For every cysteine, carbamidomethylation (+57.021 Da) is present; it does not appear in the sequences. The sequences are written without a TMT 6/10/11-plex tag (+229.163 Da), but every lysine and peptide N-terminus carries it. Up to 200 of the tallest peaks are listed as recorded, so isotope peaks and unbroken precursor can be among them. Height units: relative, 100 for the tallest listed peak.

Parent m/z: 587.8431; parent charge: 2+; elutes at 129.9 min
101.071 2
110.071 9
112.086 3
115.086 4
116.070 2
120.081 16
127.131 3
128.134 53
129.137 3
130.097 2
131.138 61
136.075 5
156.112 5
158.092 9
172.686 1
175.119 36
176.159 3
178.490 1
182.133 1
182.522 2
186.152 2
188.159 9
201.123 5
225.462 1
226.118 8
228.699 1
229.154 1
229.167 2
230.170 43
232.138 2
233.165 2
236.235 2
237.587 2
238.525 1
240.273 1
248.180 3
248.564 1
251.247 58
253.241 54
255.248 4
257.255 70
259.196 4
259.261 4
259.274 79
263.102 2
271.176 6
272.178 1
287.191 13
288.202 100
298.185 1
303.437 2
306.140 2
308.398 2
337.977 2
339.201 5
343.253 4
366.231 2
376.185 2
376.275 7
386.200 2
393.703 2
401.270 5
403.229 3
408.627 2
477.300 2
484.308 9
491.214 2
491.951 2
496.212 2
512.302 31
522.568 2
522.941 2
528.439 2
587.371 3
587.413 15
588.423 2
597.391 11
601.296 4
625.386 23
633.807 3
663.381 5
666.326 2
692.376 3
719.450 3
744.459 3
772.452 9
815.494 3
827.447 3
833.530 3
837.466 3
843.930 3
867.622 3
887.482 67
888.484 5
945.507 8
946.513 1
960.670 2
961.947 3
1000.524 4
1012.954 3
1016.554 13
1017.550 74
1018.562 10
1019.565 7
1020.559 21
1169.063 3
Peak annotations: y1 +R 175.119; y2 +L 288.202; y3 +D 403.229; y5 +LF 663.381; b1 +G 287.191; b3 +PQ 512.302; b4 +L 625.386; b5 +F 772.452; b6 +D 887.482; y1-NH3 158.092; y2-NH3 271.176; y3-NH3 386.200; b2-H2O 366.231; a1 259.196; a3 484.308; a4 597.391; a5 744.459; PQL internal 339.201; LFD internal 376.185; PQLFD internal 601.296; imm Q 101.071; imm R-NH3 112.086; imm F 120.081; tag ion 230.170; reporter 127.131; reporter 128.134; reporter 129.137; reporter 131.138; y2-NH3 isotope 272.178; b6 isotope 888.484
Match: GPQLFDLR (0.95)
PTMs: only the fixed ones | Chemical formula: C51[13C]4H88N13[15N]O14 | Mass error: +0.6 ppm | Intensity explained: 47% | Bonds covered: 6 of 7 | Organism: Mytilus galloprovincialis | Precursor neutral mass: 1173.672 Da | Order not shown by the fragments: P2-Q3

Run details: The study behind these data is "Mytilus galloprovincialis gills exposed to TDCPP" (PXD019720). Origin (species): Mytilus galloprovincialis. Enzyme used for proteolysis: trypsin. The instrument used was LTQ Orbitrap Elite.